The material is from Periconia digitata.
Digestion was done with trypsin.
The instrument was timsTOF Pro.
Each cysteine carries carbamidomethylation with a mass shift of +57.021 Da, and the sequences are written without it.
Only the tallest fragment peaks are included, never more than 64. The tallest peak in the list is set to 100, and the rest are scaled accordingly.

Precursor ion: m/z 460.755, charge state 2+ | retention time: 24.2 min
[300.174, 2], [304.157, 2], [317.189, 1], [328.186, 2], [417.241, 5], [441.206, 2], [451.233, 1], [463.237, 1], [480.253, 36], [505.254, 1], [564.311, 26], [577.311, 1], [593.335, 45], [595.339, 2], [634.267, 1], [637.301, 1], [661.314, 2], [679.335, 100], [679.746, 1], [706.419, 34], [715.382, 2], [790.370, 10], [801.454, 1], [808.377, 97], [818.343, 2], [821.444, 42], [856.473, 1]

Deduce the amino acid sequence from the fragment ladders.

Precursor record: m/z 460.755 | charge 2+ | neutral mass 919.495 Da.

y ions: C-terminus first, starting mass water plus a proton (19.018):
y ion 317.189: +298.171 = a gap (residues unknown)
y ion 480.253: +163.064 = Y
y ion 593.335: +113.082 = L/I
y ion 706.419: +113.084 = L/I
y ion 821.444: +115.025 = D
Interval from the last y ion to the full peptide (MH+): 99.06 = V

From these steps alone: VDLLY(298.171 Da). Any L could be I.

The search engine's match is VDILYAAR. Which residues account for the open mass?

AAR accounts for the 298.171 gap (calc. 298.175).
The whole peptide comes to 919.513 Da, against 919.495 measured.

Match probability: 0.90
Fragment ions:
y3: 317.189
y4: 480.253
y5: 593.335
y6: 706.419
y7: 821.444
b3: 328.186